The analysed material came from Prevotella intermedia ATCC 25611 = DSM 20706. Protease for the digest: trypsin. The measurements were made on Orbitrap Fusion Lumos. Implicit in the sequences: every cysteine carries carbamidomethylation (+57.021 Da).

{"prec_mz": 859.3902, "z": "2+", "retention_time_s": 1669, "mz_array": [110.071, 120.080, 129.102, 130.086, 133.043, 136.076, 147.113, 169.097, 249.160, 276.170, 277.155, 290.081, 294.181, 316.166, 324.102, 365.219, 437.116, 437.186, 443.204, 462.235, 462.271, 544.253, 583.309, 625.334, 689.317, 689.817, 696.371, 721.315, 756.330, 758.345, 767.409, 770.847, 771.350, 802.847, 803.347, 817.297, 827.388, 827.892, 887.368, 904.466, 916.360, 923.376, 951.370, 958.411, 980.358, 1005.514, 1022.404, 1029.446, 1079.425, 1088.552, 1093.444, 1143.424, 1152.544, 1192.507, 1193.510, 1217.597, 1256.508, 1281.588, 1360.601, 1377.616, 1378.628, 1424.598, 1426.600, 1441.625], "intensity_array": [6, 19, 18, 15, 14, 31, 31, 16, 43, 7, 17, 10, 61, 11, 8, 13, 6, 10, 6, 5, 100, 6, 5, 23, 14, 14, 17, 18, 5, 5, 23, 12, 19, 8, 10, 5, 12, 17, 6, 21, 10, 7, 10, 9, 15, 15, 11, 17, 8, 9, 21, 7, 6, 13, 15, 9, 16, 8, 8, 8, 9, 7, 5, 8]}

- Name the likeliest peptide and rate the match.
  IYCEM(+15.99)THAAYPAFK
ID confidence: 99%

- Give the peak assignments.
  - 147.113: y1
- 294.181: y2
- 365.219: y3
- 462.271: y4
- 625.334: y5
- 696.371: y6
- 767.409: y7
- 904.466: y8
- 1005.514: y9
- 1152.544: y10
- 1281.588: y11
- 1441.625: y12
- 721.315: y12^2
- 802.847: y13^2
- 277.155: b2
- 437.186: b3
- 951.370: b7
- 1022.404: b8
- 1093.444: b9
- 1256.508: b10
- 1424.598: b12
- 129.102: y1-18
- 130.086: y1-17
- 276.170: y2-18
- 1088.552: y10-64
- 1217.597: y11-64
- 1377.616: y12-64
- 689.317: y12-64^2
- 770.847: y13-64^2
- 887.368: b7-64
- 958.411: b8-64
- 1029.446: b9-64
- 1192.507: b10-64
- 1360.601: b12-64
- 249.160: a2
- 923.376: a7
- 827.388: parent-64^2
- 169.097: internal PA
- 290.081: internal CE
- 316.166: internal PAF
- 324.102: internal YC
- 437.116: internal CEM(+15.99)
- 443.204: internal HAAY
- 110.071: H immonium
- 120.080: F immonium
- 133.043: C(cam) immonium
- 136.076: Y immonium
- 689.817: y12-64^2 M+1
- 771.350: y13-64^2 M+1
- 803.347: y13^2 M+1
- 827.892: parent-64^2 M+1
- 1193.510: b10-64 M+1
- 1378.628: y12-64 M+1

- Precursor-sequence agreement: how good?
  Theory gives m/z 859.3893; the error is then +1.1 ppm.

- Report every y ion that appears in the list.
  y1, y2, y3, y4, y5, y6, y7, y8, y9, y10, y11, y12 and y13.

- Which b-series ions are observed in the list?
  b2, b3, b7, b8, b9, b10 and b12.